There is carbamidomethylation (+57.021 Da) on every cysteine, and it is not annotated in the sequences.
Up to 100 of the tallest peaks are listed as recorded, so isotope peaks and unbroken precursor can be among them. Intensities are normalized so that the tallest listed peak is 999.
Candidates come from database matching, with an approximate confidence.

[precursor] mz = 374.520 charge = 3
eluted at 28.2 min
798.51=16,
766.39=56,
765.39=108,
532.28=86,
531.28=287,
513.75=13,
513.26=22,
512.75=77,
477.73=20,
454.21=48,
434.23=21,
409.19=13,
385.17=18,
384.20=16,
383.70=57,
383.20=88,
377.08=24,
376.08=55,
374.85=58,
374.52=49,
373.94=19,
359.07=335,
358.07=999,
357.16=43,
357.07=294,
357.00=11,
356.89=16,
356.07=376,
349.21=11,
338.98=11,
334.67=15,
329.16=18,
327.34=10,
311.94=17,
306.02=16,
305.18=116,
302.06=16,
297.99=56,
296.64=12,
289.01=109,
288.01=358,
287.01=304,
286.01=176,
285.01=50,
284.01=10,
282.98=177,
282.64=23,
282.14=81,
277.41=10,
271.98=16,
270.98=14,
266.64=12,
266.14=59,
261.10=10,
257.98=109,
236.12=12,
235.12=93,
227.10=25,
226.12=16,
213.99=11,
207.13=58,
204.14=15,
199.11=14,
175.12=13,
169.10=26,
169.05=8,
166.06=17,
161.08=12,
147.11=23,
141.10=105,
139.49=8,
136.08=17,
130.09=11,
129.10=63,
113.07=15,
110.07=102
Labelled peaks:
147.11,y1
204.14,y2
305.18,y3
434.23,y4
531.28,y5
266.14,y5^2
334.67,y6^2
765.39,y7
383.20,y7^2
512.75,y10^2
169.10,b2
226.12,b3
357.16,b4
454.21,b5
409.19,b8^2
129.10,y1-H2O
130.09,y1-NH3
141.10,a2
329.16,a4
374.52,p^3
385.17,internal-PETG
110.07,imm H
266.64,y5^2 iso1
374.85,p^3 iso1
383.70,y7^2 iso1
384.20,y7^2 iso2
532.28,y5 iso1
766.39,y7 iso1
Match: PAGMPHPETGK [0.99]
Molecular formula: C48H76N14O15S
Cleavages seen: 10 of 10
Taxon: Homo sapiens
Measured neutral mass: 1120.538 Da

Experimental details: Species: Homo sapiens. Fragmentation by HCD.